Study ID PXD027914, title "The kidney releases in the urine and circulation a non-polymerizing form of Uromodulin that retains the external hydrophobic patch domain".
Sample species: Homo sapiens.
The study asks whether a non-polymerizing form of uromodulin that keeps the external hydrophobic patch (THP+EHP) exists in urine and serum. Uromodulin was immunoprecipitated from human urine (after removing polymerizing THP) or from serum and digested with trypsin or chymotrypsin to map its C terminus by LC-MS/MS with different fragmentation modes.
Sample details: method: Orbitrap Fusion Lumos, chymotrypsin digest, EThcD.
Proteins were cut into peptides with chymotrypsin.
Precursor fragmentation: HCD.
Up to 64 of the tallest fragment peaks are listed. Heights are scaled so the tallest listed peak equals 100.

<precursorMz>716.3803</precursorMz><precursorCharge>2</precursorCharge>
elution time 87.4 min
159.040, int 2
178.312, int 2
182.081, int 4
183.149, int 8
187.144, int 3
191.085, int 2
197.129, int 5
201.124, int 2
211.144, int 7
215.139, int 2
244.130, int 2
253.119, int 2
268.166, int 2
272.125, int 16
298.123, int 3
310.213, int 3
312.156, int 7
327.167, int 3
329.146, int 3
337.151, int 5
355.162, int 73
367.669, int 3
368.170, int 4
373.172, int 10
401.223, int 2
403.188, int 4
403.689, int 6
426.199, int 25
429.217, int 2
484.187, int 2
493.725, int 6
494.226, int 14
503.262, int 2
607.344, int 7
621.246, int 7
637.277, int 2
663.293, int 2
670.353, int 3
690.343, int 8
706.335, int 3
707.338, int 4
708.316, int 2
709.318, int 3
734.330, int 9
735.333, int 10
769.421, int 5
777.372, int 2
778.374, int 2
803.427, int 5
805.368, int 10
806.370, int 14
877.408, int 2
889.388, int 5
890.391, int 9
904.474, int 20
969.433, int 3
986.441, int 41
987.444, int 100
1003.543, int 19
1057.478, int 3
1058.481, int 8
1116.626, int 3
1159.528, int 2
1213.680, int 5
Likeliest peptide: MSPIVTISREEGL - 90%
Modified residues: none; Formula: C61H106N16O21S; Monoisotopic mass: 1430.7439 Da; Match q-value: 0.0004; Protein: FRAS1-related extracellular matrix protein 2 (FREM2, Q5SZK8); Location: 2496-2508; Taxon: Homo sapiens
Assigned peaks: 690.343 -> y6+; 803.427 -> y7+; 904.474 -> y8+; 1003.543 -> y9+; 1116.626 -> y10+; 1213.680 -> y11+; 607.344 -> y11++; 429.217 -> b4+; 298.123 -> b3-H2O+; 191.085 -> a2+; 401.223 -> a4+